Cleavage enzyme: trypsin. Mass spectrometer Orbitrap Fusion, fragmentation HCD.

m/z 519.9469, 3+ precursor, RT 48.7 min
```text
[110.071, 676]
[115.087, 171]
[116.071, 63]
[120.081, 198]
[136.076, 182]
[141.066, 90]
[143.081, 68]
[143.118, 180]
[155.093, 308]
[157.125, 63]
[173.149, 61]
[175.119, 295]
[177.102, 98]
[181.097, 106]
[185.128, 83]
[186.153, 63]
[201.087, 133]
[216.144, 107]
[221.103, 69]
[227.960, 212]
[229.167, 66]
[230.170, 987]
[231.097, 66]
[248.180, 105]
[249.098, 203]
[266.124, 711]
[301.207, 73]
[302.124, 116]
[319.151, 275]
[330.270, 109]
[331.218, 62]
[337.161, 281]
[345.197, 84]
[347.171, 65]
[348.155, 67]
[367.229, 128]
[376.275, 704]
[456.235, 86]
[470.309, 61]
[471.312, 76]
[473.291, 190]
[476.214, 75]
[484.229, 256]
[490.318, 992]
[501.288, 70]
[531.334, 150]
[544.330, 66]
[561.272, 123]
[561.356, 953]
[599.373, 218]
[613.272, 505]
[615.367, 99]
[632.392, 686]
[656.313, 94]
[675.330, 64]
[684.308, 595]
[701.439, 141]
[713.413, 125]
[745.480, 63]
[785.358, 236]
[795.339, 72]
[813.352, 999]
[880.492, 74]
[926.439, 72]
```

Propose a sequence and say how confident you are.
HQAFEAEIAANK[+229.1629], probability 0.99

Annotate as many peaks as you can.
- 110.071: H immonium
- 115.087: int(AA-CO)
- 120.081: F immonium
- 143.081: int(AA)
- 185.128: int(IA)
- 201.087: int(EA)
- 230.170: intact tag
- 249.098: b2-NH3
- 266.124: b2
- 319.151: b3-H2O
- 337.161: b3
- 347.171: int(QAF)
- 348.155: int(AFE)
- 376.275: y1
- 456.235: a4
- 476.214: int(QAFE)
- 484.229: b4
- 490.318: y2
- 544.330: y3-NH3
- 561.356: y3
- 613.272: b5
- 615.367: y4-NH3
- 632.392: y4
- 656.313: a6
- 684.308: b6
- 745.480: y5
- 785.358: a7
- 795.339: b7-H2O
- 813.352: b7
- 926.439: b8

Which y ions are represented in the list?
y1, y2, y3, y4 and y5.

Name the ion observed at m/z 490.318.
The peak at m/z 490.318 is assigned to y2, which represents the last 2 residues (NK), charge 1+.

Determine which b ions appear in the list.
b2, b3, b4, b5, b6, b7 and b8.